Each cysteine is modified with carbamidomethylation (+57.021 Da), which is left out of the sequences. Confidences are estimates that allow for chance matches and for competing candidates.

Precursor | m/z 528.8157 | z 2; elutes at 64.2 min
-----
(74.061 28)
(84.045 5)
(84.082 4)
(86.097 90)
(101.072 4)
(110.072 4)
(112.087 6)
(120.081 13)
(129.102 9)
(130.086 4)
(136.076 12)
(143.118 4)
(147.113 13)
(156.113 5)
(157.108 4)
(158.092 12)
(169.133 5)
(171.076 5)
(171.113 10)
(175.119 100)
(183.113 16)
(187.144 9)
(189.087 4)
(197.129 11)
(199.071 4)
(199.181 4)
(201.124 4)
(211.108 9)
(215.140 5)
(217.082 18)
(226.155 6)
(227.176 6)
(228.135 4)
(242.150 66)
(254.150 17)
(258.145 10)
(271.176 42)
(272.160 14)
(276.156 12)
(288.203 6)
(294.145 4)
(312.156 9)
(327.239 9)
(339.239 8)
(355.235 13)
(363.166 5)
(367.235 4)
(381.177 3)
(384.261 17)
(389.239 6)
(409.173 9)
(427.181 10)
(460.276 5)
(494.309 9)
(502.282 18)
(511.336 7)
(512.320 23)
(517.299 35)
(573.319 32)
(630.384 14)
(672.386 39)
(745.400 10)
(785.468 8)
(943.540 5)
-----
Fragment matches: {"y1 +R": 175.12, "y4 +PVM": 502.28, "y5 +A": 573.32, "y6 +V": 672.39, "y7 +L": 785.47, "y9 +GT": 943.54, "b2 +LG": 171.11, "b3 +T": 272.16, "y1-H2O": 157.11, "y1-NH3": 158.09, "b3-H2O": 254.15, "b4-H2O": 367.24, "a2": 143.12, "imm(T)": 74.06, "imm(L/I)": 86.10, "imm(R-NH3)": 112.09}
Match: LGTLVAPVMR
Probability correct: 99%
Modifications: none
Explained intensity: 43%
Bond coverage: 7 of 9
Protein's organism: Paracoccus denitrificans
Observed mass: 1055.617 Da
Residues the ladder does not order: P7-M9

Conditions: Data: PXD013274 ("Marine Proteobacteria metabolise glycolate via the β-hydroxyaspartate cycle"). The biological material was derived from Paracoccus denitrificans PD1222. Conditions of this sample: strain: PD1222; material: cells; time: mid-exponential phase; extract: SDS lysate, tryptic peptides (SP3). The peptides come from proteins digested with trypsin. Note that the instrument was Q Exactive.